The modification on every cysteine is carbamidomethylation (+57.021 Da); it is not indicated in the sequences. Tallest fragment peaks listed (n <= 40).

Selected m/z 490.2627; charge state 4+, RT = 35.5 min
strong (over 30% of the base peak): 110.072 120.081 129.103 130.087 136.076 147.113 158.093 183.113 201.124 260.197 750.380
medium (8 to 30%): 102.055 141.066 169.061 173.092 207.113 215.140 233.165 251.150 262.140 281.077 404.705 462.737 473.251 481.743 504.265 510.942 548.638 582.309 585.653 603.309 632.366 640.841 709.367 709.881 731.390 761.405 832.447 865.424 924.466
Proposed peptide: NAEILHKDIYEKDELK
Estimated probability: 99%
Next best: none
Modifications: none
Chemical formula: C87H140N22O29
Theoretical neutral mass: 1957.0157 Da
Precursor mass error: +3.1 ppm
Matched intensity: 54%
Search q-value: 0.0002
From protein: Threonine synthase (thrC, Q185Q9)
Location: 469-484
Protein's organism: Clostridioides difficile
Annotation: 147.113 -> y1, 260.197 -> y2, 504.265 -> y4, 632.366 -> y5, 761.405 -> y6, 924.466 -> y7, 462.737 -> y7²⁺, 640.841 -> y10²⁺, 709.367 -> y11²⁺, 473.251 -> y11³⁺, 510.942 -> y12³⁺, 548.638 -> y13³⁺, 129.103 -> y1-H2O, 130.087 -> y1-NH3, 169.061 -> b2-NH3, 158.093 -> a2, 251.150 -> LH internal, 102.055 -> immonium E, 110.072 -> immonium H, 136.076 -> immonium Y

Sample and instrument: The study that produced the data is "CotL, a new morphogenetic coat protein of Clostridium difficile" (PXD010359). In terms of species, the sample is from Clostridioides difficile 630. Sample conditions: strain: 630; material: spores; extract: total spore proteins, urea 8 M. Digest: trypsin. Tandem mass spectra were obtained on Q Exactive HF by means of HCD fragmentation.